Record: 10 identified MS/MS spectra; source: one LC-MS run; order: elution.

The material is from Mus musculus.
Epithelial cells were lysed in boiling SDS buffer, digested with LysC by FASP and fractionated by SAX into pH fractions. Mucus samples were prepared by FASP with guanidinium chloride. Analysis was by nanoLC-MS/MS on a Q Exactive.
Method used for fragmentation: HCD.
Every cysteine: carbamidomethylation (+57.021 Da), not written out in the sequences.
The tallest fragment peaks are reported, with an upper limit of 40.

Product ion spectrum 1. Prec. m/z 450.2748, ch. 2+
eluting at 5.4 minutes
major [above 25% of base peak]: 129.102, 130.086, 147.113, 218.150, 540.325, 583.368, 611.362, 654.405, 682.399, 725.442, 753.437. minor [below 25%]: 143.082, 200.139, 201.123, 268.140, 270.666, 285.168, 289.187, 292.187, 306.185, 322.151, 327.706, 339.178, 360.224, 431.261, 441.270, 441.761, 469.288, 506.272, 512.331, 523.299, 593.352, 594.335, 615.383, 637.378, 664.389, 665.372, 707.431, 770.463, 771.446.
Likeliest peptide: QRALAAAAK
Assignment confidence: secure
Peak annotations:
* 129.102 = y1-H2O+
* 130.086 = y1-NH3+
* 143.082 = internal-AA
* 147.113 = y1+
* 200.139 = y2-H2O+
* 201.123 = y2-NH3+
* 218.150 = y2+
* 268.140 = b2-NH3+
* 270.666 = b5++
* 285.168 = b2+
* 289.187 = y3+
* 306.185 = b6++
* 339.178 = b3-NH3+
* 360.224 = y4+
* 431.261 = y5+
* 441.270 = p-H2O++
* 441.761 = p-NH3++
* 469.288 = b4+
* 512.331 = a5+
* 523.299 = b5-NH3+
* 540.325 = b5+
* 583.368 = a6+
* 593.352 = b6-H2O+
* 594.335 = b6-NH3+
* 611.362 = b6+
* 615.383 = y7+
* 654.405 = a7+
* 664.389 = b7-H2O+
* 665.372 = b7-NH3+
* 682.399 = b7+
* 725.442 = a8+
* 753.437 = b8+

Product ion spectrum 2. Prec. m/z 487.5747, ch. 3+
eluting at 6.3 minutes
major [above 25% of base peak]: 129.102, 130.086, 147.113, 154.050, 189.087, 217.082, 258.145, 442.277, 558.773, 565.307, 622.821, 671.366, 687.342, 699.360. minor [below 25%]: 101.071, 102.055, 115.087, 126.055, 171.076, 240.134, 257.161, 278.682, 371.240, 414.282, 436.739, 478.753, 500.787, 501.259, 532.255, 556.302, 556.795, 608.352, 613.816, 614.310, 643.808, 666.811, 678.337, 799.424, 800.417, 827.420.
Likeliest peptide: SEDEANRDRVAAK
Assignment confidence: probable
Peak annotations:
* 102.055 = E immonium
* 129.102 = y1-H2O+
* 130.086 = y1-NH3+
* 147.113 = y1+
* 189.087 = a2+
* 217.082 = b2+
* 500.787 = y9++
* 556.302 = y10-H2O++
* 556.795 = y10-NH3++
* 565.307 = y10++
* 613.816 = y11-H2O++
* 614.310 = y11-NH3++
* 622.821 = y11++
* 678.337 = y12-H2O++
* 687.342 = y12++
Another precursor seems to contribute: RTIAPCQK (2+), giving b3+ 371.240, b4+ 442.277, y4+ 532.255, b6+ 699.360, b7+ 827.420

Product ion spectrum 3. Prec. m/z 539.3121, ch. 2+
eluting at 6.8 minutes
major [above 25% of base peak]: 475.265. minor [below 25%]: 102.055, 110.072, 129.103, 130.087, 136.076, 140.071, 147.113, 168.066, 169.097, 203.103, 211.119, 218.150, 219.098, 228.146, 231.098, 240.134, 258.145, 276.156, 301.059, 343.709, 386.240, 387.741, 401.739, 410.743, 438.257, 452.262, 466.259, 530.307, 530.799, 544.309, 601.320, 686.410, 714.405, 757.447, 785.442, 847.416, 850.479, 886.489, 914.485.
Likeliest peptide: ARARYLAEK
Assignment confidence: probable
Peak annotations:
* 102.055 = E immonium
* 129.103 = y1-H2O+
* 130.087 = y1-NH3+
* 136.076 = Y immonium
* 147.113 = y1+
* 211.119 = b2-NH3+
* 228.146 = b2+
* 258.145 = y2-H2O+
* 276.156 = y2+
* 401.739 = b7++
* 438.257 = b4-NH3+
* 466.259 = b8++
* 530.307 = p-H2O++
* 530.799 = p-NH3++
* 601.320 = b5-NH3+
* 714.405 = b6-NH3+
* 785.442 = b7-NH3+
* 850.479 = y7+
* 914.485 = b8-NH3+

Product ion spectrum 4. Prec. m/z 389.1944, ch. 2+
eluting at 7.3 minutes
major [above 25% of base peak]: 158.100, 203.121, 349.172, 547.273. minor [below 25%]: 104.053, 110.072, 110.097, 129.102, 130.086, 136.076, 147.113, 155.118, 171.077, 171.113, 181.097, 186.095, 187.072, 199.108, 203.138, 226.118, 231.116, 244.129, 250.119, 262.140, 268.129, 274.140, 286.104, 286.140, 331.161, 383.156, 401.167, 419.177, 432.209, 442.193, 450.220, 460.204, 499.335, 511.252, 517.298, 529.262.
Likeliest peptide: MVPTSDK
Assignment confidence: secure
Peak annotations:
* 104.053 = M immonium
* 129.102 = y1-H2O+
* 130.086 = y1-NH3+
* 147.113 = y1+
* 171.113 = internal-PT-CO
* 181.097 = internal-PT-H2O
* 199.108 = internal-PT
* 203.121 = a2+
* 231.116 = b2+
* 244.129 = y2-H2O+
* 262.140 = y2+
* 268.129 = internal-PTS-H2O
* 274.140 = y5++
* 286.140 = internal-PTS
* 331.161 = y3-H2O+
* 349.172 = y3+
* 401.167 = internal-PTSD
* 432.209 = y4-H2O+
* 450.220 = y4+
* 529.262 = y5-H2O+
* 547.273 = y5+

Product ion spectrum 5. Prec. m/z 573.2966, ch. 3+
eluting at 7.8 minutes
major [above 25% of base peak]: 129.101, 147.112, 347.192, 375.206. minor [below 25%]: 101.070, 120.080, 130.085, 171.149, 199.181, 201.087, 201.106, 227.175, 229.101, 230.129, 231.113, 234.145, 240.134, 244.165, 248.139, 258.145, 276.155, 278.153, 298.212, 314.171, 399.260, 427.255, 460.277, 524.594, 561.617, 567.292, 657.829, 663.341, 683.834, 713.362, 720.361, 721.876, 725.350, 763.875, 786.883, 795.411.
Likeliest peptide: QFGAQVHRRSSETSK
Assignment confidence: probable
Peak annotations:
* 101.070 = a1+
* 120.080 = F immonium
* 129.101 = y1-H2O+
* 130.085 = y1-NH3+
* 147.112 = y1+
* 234.145 = y2+
* 248.139 = a2+
* 567.292 = p-H2O+++
* 683.834 = b12-NH3++
* 713.362 = y13-NH3++
* 721.876 = y13++
* 786.883 = y14-NH3++
* 795.411 = y14++

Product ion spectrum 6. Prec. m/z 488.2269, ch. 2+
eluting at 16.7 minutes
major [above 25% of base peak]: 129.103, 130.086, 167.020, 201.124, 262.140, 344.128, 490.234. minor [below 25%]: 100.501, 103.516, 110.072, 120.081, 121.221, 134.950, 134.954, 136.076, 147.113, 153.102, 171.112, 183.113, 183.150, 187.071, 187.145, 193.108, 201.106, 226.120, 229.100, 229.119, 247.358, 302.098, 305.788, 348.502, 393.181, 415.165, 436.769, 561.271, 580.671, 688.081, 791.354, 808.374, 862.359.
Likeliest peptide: IDDAAPMDK
Assignment confidence: secure
Peak annotations:
* 129.103 = y1-H2O+
* 130.086 = y1-NH3+
* 147.113 = y1+
* 187.071 = internal-DA
* 201.106 = internal-PM-CO
* 201.124 = a2+
* 229.100 = internal-PM
* 229.119 = b2+
* 262.140 = y2+
* 302.098 = internal-DDA
* 344.128 = internal-PMD
* 393.181 = y3+
* 415.165 = internal-APMD
* 490.234 = y4+
* 561.271 = y5+
* 862.359 = y8+

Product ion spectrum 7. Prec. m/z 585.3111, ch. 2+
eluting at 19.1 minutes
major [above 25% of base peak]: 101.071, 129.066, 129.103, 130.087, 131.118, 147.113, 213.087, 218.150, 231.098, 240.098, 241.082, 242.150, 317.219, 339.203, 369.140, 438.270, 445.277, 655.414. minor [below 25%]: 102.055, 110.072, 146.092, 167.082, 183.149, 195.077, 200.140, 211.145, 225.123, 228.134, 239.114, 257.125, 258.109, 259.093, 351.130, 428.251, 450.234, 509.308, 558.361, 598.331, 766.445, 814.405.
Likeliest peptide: EEQQPLQVAK
Assignment confidence: secure
Peak annotations:
* 101.071 = Q immonium
* 102.055 = a1+
* 129.103 = y1-H2O+
* 130.087 = y1-NH3+
* 147.113 = y1+
* 183.149 = internal-PL-CO
* 200.140 = y2-H2O+
* 211.145 = internal-PL
* 218.150 = y2+
* 228.134 = internal-QV
* 231.098 = a2+
* 240.098 = internal-EQ-H2O
* 241.082 = b2-H2O+
* 242.150 = internal-LQ
* 257.125 = internal-QQ
* 258.109 = internal-EQ
* 259.093 = b2+
* 317.219 = y3+
* 339.203 = internal-QPL
* 369.140 = b3-H2O+
* 428.251 = y4-NH3+
* 438.270 = internal-PLQV
* 445.277 = y4+
* 509.308 = internal-PLQVA
* 558.361 = y5+
* 655.414 = y6+
* 766.445 = y7-NH3+

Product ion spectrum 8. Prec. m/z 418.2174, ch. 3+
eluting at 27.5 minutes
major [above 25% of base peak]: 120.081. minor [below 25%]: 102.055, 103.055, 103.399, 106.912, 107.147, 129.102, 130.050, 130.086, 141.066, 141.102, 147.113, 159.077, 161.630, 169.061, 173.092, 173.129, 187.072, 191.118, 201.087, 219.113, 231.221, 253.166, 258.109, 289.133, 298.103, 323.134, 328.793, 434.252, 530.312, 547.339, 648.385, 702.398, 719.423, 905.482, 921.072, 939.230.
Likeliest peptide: FAEGEATLRMK
Assignment confidence: secure
Peak annotations:
* 102.055 = E immonium
* 120.081 = F immonium
* 129.102 = y1-H2O+
* 130.086 = y1-NH3+
* 147.113 = y1+
* 159.077 = internal-EG-CO
* 169.061 = internal-EG-H2O
* 173.092 = internal-AT
* 187.072 = internal-EG
* 191.118 = a2+
* 201.087 = internal-AE
* 219.113 = b2+
* 258.109 = internal-AEG
* 434.252 = y3+
* 530.312 = y4-NH3+
* 547.339 = y4+
* 648.385 = y5+
* 702.398 = y6-NH3+
* 719.423 = y6+
* 905.482 = y8+

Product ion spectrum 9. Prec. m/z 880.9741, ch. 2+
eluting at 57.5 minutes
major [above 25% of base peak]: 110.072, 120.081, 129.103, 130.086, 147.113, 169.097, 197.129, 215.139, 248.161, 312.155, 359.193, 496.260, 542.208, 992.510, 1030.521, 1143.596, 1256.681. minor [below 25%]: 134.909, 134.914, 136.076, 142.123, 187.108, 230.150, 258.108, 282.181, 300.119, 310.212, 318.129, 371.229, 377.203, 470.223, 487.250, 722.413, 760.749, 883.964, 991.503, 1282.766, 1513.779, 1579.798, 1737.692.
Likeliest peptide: TTDVEGRLSALLQETK
Assignment confidence: probable
Peak annotations:
* 129.103 = y1-H2O+
* 130.086 = y1-NH3+
* 147.113 = y1+
* 230.150 = y2-H2O+
* 248.161 = y2+
* 258.108 = internal-QE
* 300.119 = b3-H2O+
* 318.129 = b3+
* 359.193 = y3-H2O+
* 377.203 = y3+
* 487.250 = y4-H2O+
* 722.413 = y13++
* 1030.521 = b10+
* 1143.596 = b11+
* 1256.681 = b12+
* 1513.779 = b14+

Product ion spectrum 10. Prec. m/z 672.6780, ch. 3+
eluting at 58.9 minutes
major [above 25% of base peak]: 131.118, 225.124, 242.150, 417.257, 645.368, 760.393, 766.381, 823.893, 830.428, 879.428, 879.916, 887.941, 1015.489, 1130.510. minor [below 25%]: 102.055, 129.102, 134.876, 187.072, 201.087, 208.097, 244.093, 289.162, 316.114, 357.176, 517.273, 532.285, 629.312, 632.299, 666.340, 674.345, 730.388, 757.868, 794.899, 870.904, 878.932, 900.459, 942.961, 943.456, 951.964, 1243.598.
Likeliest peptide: LQDAEIARLMDDLDRNK
Assignment confidence: secure
Peak annotations:
* 102.055 = E immonium
* 129.102 = y1-H2O+
* 187.072 = internal-DA
* 201.087 = internal-AE
* 225.124 = b2-NH3+
* 242.150 = b2+
* 244.093 = internal-QD
* 316.114 = internal-DAE
* 357.176 = b3+
* 417.257 = y3+
* 532.285 = y4+
* 645.368 = y5+
* 730.388 = y12++
* 760.393 = y6+
* 830.428 = y14++
* 878.932 = y15-H2O++
* 879.428 = y15-NH3++
* 887.941 = y15++
* 942.961 = y16-H2O++
* 943.456 = y16-NH3++
* 951.964 = y16++